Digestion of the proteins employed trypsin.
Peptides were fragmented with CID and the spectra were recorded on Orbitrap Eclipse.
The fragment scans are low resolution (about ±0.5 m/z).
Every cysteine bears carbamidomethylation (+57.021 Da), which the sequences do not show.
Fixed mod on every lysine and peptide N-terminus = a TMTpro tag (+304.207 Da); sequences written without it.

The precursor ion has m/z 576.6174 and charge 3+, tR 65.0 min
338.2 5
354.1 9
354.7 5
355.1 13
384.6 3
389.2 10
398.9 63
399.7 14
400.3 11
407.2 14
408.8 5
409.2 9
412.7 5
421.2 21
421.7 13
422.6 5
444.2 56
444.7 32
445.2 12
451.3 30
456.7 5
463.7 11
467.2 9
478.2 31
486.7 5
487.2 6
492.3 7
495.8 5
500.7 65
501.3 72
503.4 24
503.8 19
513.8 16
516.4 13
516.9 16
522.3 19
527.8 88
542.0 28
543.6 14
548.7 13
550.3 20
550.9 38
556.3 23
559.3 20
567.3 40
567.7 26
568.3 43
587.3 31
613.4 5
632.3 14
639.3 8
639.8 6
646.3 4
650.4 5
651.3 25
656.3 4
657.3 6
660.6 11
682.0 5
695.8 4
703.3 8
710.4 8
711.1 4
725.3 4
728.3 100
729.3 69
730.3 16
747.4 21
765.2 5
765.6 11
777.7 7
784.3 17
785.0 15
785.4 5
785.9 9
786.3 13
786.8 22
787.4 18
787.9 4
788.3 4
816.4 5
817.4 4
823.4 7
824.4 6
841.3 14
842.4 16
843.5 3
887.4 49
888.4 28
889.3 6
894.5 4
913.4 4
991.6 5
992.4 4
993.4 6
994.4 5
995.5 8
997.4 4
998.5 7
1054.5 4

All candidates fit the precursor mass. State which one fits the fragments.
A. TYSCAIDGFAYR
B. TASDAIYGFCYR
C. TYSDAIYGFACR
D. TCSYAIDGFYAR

A, peptide TYSCAIDGFAYR. b and y ions matched: 11 for A, 1 for B, 2 for C and 9 for D.

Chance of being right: 99%
Matched peaks: y(6) 728.3, b(6)^2 500.7, b(5) 887.4, b(8)^2 587.3, b(5) M+1 888.4, y(4) 556.3, y(7)^2 421.2, y(7) 841.3, b(9)^2 660.6, y(3) 409.2, b(4) 816.4, y(2) 338.2, y(5) 613.4, y(8)^2 456.7, b(3) 656.3